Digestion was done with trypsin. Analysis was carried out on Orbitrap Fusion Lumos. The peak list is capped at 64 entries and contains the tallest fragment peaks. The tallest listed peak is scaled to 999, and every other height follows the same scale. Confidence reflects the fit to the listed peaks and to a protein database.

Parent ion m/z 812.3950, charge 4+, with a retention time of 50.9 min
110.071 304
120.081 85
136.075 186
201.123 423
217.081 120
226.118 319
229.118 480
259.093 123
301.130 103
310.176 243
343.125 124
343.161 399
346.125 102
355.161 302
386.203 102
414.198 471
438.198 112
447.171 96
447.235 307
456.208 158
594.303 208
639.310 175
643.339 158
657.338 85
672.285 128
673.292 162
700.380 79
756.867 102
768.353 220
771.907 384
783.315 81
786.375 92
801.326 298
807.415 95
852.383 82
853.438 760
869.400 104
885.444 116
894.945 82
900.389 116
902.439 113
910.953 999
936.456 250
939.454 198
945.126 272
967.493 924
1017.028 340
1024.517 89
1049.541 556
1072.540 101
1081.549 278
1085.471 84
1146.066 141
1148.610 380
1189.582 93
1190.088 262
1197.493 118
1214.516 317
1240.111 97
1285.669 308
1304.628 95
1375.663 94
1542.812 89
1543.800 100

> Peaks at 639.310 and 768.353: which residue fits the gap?
They sit 129.043 apart, and that matches glutamate (E) (residue mass 129.043).

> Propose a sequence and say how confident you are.
VENAPQETSEEVLDYGSLHVIENVFHYK
Chance of being right: 99%
Alternatives: none found

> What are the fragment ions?
y2: 310.176
y3: 447.235
y4: 594.303
y6: 807.415
y7: 936.456
y8: 1049.541
y9: 1148.610
y10: 1285.669
y10²⁺: 643.339
y13: 1542.812
y13²⁺: 771.907
y14²⁺: 853.438
y15²⁺: 910.953
y16²⁺: 967.493
y17²⁺: 1017.028
y18²⁺: 1081.549
y19²⁺: 1146.066
y20²⁺: 1189.582
y21²⁺: 1240.111
y22²⁺: 1304.628
y24³⁺: 945.126
b2: 229.118
b3: 343.161
b4: 414.198
b6: 639.310
b7: 768.353
b8: 869.400
b10: 1085.471
b11: 1214.516
y15-NH3²⁺: 902.439
y18-H2O²⁺: 1072.540
b11-NH3: 1197.493
a2: 201.123
a4: 386.203
internal SE: 217.081
internal PQ: 226.118
internal EE: 259.093
internal HY: 301.130
internal SEE: 346.125
internal PQE: 355.161
internal ETSE: 447.171
internal PQET: 456.208
internal PQETSE: 672.285
imm. H: 110.071
imm. F: 120.081
imm. Y: 136.075